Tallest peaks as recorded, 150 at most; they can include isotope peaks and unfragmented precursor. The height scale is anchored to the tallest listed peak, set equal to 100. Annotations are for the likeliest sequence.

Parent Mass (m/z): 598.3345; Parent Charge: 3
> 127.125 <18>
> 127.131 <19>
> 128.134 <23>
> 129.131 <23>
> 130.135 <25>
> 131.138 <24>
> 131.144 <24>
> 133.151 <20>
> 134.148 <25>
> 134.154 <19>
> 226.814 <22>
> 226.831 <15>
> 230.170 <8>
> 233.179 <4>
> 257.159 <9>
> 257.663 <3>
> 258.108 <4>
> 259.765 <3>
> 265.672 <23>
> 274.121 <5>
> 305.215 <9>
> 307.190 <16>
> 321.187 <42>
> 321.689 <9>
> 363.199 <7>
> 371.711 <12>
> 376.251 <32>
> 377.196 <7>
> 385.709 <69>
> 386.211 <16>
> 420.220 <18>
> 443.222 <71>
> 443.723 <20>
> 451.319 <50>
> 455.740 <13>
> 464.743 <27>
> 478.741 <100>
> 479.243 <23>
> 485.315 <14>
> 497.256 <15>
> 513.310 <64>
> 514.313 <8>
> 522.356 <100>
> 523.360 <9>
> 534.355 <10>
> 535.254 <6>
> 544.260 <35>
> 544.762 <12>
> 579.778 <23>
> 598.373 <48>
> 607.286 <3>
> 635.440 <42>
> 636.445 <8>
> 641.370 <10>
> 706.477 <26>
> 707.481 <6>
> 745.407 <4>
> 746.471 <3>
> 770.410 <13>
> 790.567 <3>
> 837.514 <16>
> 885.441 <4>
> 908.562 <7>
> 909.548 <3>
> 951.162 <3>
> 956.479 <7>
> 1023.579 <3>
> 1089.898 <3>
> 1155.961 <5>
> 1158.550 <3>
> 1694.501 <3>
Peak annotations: 451.319 [y1 +K(+304.21)] | 522.356 [y2 +A] | 635.440 [y3 +I] | 706.477 [y4 +A] | 837.514 [y5 +M] | 908.562 [y6 +A] | 1023.579 [y7 +N(+0.98)] | 376.251 [b1 +(+304.21)-A] | 513.310 [b2 +H] | 257.159 [b2++] | 641.370 [b3 +Q] | 321.187 [b3++] | 770.410 [b4 +E] | 385.709 [b4++] | 885.441 [b5 +N(+0.98)] | 443.222 [b5++] | 956.479 [b6 +A] | 478.741 [b6++] | 544.260 [b7++ +M] | 1158.550 [b8 +A] | 579.778 [b8++] | 377.196 [b4-NH3++] | 535.254 [b7-H2O++] | 485.315 [a2] | 258.108 [internal-QE] | 274.121 [internal-AMA] | 305.215 [cleaved tag] | 127.125 [tag reporter] | 127.131 [tag reporter] | 128.134 [tag reporter] | 129.131 [tag reporter] | 130.135 [tag reporter] | 131.138 [tag reporter] | 131.144 [tag reporter] | 133.151 [tag reporter] | 134.148 [tag reporter] | 134.154 [tag reporter] | 257.663 [b2++ isotope] | 321.689 [b3++ isotope] | 386.211 [b4++ isotope] | 443.723 [b5++ isotope] | 479.243 [b6++ isotope] | 514.313 [b2 isotope] | 523.360 [y2 isotope] | 544.762 [b7++ isotope] | 636.445 [y3 isotope] | 707.481 [y4 isotope]
Ranking:
#1 (+304.21)-AHQEN(+0.98)AMAIAK(+304.21): 99%
Formula: C65[13C]14H131N17[15N]4O23S | Calculated monoisotopic mass: 1791.9798 Da | Matched intensity: 80% | Bond coverage: 10 of 10 | Source protein: Cystathionine gamma-lyase (metB, Q6MGX4) | Order taken from the database: none

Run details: Digested with trypsin. Instrument of acquisition: Orbitrap Fusion Lumos.